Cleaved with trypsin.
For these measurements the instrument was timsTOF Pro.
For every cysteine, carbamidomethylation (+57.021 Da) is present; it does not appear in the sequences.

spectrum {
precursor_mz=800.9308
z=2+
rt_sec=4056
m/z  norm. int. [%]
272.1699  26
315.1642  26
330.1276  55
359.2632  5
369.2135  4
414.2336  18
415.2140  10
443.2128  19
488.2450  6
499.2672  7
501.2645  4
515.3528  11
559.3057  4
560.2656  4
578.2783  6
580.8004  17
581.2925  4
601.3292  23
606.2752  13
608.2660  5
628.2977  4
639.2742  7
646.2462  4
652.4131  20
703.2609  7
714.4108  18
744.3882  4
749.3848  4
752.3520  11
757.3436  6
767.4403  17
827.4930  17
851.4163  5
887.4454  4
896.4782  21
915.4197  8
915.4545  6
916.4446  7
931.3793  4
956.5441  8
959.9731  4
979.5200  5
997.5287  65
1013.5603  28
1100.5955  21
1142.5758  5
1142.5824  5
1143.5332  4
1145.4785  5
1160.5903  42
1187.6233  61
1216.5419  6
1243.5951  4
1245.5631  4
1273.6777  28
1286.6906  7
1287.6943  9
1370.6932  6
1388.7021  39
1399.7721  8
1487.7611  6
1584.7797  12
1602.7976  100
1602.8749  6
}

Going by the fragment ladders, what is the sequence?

The neutral mass is 1599.847 Da for the 2+ precursor at m/z 800.9308.

Start at 19.018 (water plus a proton) and follow the y series from the C-terminus:
y2 272.1699: +253.1521 = tentatively P + R, order unknown
y4 488.2450: +216.0751 = tentatively D + T, or E + S, order unknown
y5 601.3292: +113.0842 = L/I
y6 714.4108: +113.0816 = L/I
y7 827.4930: +113.0822 = L/I
y8 956.5441: +129.0511 = E
y9 1013.5603: +57.0162 = G
y10 1100.5955: +87.0352 = S
y11 1187.6233: +87.0278 = S
y12 1286.6906: +99.0673 = V
y13 1399.7721: +113.0815 = L/I
From the end of the y ladder to the whole peptide (MH+): 201.08 = tentatively N + S, order unknown

b ladder (N-terminus first), start = proton (1.007):
b? 315.1642: +314.1569 = tentatively K + W, or Q + W, order unknown
b? 414.2336: +99.0694 = V
b? 501.2645: +87.0309 = S
b? 887.4454: +386.1809 = a stretch that the mass alone does not identify

From these steps alone: {201.08}LVSSGELLL{216.0751}{253.1521}. Any L could be I.

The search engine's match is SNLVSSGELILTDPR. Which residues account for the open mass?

SN accounts for the 201.08 gap (calc. 201.075).
TD accounts for the 216.0751 gap (calc. 216.075).
PR accounts for the 253.1521 gap (calc. 253.154).
The peptide's calculated mass is 1599.847 Da.

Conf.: firm, 99%
Assigned peaks: 272.17 = y2, 315.16 = b3, 414.23 = b4, 488.25 = y4, 501.26 = b5, 601.33 = y5, 628.30 = b7-17, 714.41 = y6, 827.49 = y7, 887.45 = b9, 956.54 = y8, 1013.56 = y9, 1100.60 = y10, 1187.62 = y11, 1286.69 = y12, 1287.69 = y12+i, 1399.77 = y13